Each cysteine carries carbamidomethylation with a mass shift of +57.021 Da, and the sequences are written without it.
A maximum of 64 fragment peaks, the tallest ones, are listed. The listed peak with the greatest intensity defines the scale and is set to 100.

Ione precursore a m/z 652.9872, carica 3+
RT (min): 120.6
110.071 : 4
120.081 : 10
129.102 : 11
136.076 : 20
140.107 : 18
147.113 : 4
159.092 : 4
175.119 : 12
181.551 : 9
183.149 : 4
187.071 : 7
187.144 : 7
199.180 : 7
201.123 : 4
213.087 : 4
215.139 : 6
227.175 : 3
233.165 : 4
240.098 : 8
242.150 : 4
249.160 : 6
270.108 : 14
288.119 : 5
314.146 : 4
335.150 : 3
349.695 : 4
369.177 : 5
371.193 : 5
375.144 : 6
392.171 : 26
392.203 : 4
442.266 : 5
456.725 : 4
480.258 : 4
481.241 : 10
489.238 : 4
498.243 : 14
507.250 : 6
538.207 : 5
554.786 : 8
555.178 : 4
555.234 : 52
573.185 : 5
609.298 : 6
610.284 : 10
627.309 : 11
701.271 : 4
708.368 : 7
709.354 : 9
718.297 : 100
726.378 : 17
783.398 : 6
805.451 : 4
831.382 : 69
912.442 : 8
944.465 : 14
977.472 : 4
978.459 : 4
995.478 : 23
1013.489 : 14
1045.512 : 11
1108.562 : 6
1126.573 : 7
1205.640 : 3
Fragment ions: y1 +R at 175.119; y2 +C at 335.150; y3 +G at 392.171; y4 +Y at 555.234; y5 +Y at 718.297; y6 +L at 831.382; y7 +L at 944.465; y8 +T at 1045.512; b3 +QQG at 314.146; b5 +K[Propionyl]E at 627.309; b6 +V at 726.378; b7 +G at 783.398; b7++ at 392.203; b8 +E at 912.442; b8++ at 456.725; b9 +T at 1013.489; b9++ at 507.250; b10 +L at 1126.573; y3-NH3 at 375.144; y4-NH3 at 538.207; y5-NH3 at 701.271; b2-NH3 at 240.098; b4-H2O at 480.258; b4-NH3 at 481.241; b5-H2O at 609.298; b5-NH3 at 610.284; b6-H2O at 708.368; b6-NH3 at 709.354; b9-H2O at 995.478; b9-H2O++ at 498.243; b10-H2O at 1108.562; b10-H2O++ at 554.786; internal GE at 187.071; internal TL-CO at 187.144; internal LL-CO at 199.180; internal TL at 215.139; internal LL at 227.175; internal GK[Propionyl] at 242.150; internal GET-H2O at 270.108; internal GET at 288.119; internal GK[Propionyl]E at 371.193; Imm-Y at 136.076
Best match: QQGK[Propionyl]EVGETLLYYGCR
ID confidence: 0.85
Modifications: propionylation on K4; Chemical formula: C85H133N23O28S; Monoisotopic mass: 1955.9411 Da; Error: -0.7 ppm; Share of listed intensity explained: 82%; Bond coverage: 12 of 15; Measured neutral mass: 1955.940 Da; Stretches of unproven order: Q1-G3, K4-E5

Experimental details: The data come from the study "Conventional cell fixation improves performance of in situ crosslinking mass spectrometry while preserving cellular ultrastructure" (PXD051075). Organisms in this study: Escherichia coli and Homo sapiens. The study tests whether pre-fixing cells with 4% formaldehyde, optionally followed by Triton X-100 permeabilization, preserves cell structure and improves in situ protein labeling and crosslinking for crosslinking mass spectrometry. These runs are monovalent NHS-ester labeling experiments in A549 lung carcinoma cells, comparing live cells with formaldehyde-fixed and fixed plus permeabilized cells, to measure the percent of the proteome labeled. Sample conditions: strain: A549; material: cells; treatment: 4% formaldehyde fixation; dose: 1 mM labeling reagent; time: 30 min labeling; medium: Ham's F-12K with 10% FBS. Proteins were subjected to digestion with trypsin. Acquisition details: instrument Orbitrap Eclipse, fragmentation HCD.